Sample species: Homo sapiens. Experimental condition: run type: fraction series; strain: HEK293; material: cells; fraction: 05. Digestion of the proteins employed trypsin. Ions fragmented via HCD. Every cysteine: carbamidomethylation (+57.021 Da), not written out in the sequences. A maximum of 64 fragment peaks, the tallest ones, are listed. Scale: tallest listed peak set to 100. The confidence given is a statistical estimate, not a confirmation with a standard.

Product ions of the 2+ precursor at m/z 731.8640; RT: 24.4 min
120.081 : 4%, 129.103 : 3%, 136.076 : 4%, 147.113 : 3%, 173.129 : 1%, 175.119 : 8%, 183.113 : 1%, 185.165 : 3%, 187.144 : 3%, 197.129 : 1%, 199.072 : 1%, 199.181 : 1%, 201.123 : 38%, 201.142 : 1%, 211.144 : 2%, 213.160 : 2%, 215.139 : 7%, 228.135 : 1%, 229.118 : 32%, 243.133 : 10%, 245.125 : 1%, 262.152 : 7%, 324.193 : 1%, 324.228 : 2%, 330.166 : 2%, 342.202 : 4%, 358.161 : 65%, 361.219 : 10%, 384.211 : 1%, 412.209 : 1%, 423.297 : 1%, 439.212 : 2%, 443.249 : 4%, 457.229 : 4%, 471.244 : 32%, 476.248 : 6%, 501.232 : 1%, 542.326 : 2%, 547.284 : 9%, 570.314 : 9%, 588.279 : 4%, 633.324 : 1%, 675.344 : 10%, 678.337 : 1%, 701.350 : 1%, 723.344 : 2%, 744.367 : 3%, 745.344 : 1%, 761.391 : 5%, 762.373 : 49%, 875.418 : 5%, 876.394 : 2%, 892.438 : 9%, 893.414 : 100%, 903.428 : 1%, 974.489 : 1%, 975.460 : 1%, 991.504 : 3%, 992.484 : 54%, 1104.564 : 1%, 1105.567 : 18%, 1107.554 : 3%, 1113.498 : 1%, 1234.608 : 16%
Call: DIELVMSQAN(+0.98)VSR
Certainty: very high, 99%
Chemical formula: C60H103N17O23S | Calculated monoisotopic mass: 1461.7133 Da | Precursor error: +0.1 ppm | Share of listed intensity explained: 86% | Bonds covered: 11 of 12 | Protein's organism: Homo sapiens | Measured neutral mass: 1461.713 Da | Order not shown by the fragments: D1-I2
Ions assigned: 175.12 y1, 185.17 int(LV-28), 201.12 a2, 213.16 int(LV), 215.14 int(IE-28), 229.12 b2, 243.13 int(IE), 245.13 y2-17, 262.15 y2, 324.19 int(ELV-18), 330.17 a3, 342.20 int(ELV), 358.16 b3, 361.22 y3, 443.25 a4, 471.24 b4, 476.25 y4, 547.28 y5, 570.31 b5, 675.34 y6, 701.35 b6, 723.34 precursor-17^2+, 744.37 y7-18, 745.34 y7-17, 762.37 y7, 876.39 y8-17, 893.41 y8, 975.46 y9-17, 992.48 y9, 1105.57 y10, 1234.61 y11